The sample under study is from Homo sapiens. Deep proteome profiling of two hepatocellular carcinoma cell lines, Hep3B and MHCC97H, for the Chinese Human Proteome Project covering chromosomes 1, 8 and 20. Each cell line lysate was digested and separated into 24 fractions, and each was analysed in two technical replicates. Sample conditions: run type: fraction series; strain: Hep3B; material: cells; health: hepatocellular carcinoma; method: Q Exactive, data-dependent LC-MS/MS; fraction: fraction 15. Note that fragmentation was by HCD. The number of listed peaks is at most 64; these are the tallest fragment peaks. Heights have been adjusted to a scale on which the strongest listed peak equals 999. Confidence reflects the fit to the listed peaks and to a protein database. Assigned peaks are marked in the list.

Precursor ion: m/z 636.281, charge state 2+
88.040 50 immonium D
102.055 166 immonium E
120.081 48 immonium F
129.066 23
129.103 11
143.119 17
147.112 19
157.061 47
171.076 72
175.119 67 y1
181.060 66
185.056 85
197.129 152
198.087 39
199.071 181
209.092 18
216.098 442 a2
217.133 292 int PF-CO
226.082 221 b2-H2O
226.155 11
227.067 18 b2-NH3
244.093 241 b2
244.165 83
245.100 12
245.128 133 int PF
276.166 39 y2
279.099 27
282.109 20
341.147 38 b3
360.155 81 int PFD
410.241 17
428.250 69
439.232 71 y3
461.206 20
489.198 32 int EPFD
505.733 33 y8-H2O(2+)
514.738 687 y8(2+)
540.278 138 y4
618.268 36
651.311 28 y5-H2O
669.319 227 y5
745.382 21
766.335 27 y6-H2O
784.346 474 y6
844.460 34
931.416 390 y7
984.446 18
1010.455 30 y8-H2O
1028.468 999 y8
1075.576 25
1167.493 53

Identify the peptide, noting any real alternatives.
- NEPFDETYTR (prob. 99%)